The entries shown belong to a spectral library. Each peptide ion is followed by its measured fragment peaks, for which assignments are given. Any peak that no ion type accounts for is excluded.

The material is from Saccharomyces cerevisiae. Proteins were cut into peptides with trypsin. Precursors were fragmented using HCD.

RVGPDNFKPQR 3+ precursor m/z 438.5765
120.081 = 33 (immonium F)
158.094 = 4 (y1-NH3)
175.120 = 23 (y1)
200.621 = 5 (y3++)
226.120 = 6 (int. PQ)
264.668 = 5 (y4++)
286.153 = 4 (y2-NH3)
313.199 = 14 (b3)
382.221 = 4 (y3-H2O)
383.207 = 6 (y3-NH3)
400.232 = 100 (y3)
432.903 = 5 (precursor-NH3+++)
449.232 = 7 (b8-NH3++)
508.251 = 5 (b5-NH3)
525.283 = 30 (b5)
528.326 = 16 (y4)
529.774 = 5 (y9++)
639.326 = 34 (b6)
675.395 = 5 (y5)
758.398 = 25 (a7)
769.362 = 6 (b7-NH3)
786.394 = 9 (b7)
Match probability: 99%